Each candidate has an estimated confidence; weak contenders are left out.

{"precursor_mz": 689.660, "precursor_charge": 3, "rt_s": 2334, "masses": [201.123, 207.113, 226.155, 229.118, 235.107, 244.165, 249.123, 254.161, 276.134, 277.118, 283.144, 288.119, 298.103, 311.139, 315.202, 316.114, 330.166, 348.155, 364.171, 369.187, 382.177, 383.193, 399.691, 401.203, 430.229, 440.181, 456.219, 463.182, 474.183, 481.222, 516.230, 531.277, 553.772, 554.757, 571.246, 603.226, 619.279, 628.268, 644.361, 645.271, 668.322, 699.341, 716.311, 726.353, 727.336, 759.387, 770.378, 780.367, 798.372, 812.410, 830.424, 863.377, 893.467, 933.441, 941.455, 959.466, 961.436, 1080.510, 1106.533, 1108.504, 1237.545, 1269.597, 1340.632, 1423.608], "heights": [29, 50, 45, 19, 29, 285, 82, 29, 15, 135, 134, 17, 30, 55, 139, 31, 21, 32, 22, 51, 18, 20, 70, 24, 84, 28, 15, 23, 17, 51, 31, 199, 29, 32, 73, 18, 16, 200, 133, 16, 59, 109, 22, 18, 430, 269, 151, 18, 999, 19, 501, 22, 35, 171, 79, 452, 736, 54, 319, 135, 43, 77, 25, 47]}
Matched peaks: 244.165 [y2], 315.202 [y3], 430.229 [y4], 531.277 [y5], 644.361 [y6], 759.387 [y7], 830.424 [y8], 959.466 [y9], 1106.533 [y10], 553.772 [y10++], 1269.597 [y11], 1340.632 [y12], 254.161 [b2], 369.187 [b3], 456.219 [b4], 571.246 [b5], 628.268 [b6], 727.336 [b7], 364.171 [b7++], 798.372 [b8], 399.691 [b8++], 961.436 [b9], 481.222 [b9++], 1108.504 [b10], 554.757 [b10++], 1237.545 [b11], 619.279 [b11++], 1423.608 [b13], 226.155 [y2-H2O], 812.410 [y8-H2O], 941.455 [y9-H2O], 277.118 [b5-H2O++], 780.367 [b8-H2O], 699.341 [a7], 770.378 [a8], 933.441 [a9], 1080.510 [a10], 201.123 [internal-DI-CO], 207.113 [internal-AY-CO], 229.118 [internal-DI], 235.107 [internal-AY], 283.144 [internal-YF-CO], 288.119 [internal-TDA], 298.103 [internal-EAD-H2O], 311.139 [internal-YF], 316.114 [internal-EAD], 330.166 [internal-DIT], 348.155 [internal-FEA], 382.177 [internal-AYF], 401.203 [internal-ADIT], 440.181 [internal-YFE], 463.182 [internal-FEAD]
Candidate: RPDSDGVAYFEADITDAPK
ID confidence: 0.99
Modified residues: none
Elemental formula: C90H135N23O33
Cleavages seen: 16 of 18
Precursor neutral mass: 2065.958 Da
Residues whose order the peaks leave open: R1-P2, P18-K19

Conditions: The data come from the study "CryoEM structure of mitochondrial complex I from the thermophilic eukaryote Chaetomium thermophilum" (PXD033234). Organism: Thermochaetoides thermophila. Sample conditions: material: purified mitochondrial complex I. For digestion, trypsin was used. The instrument was Orbitrap Fusion Lumos, and the fragmentation method was HCD.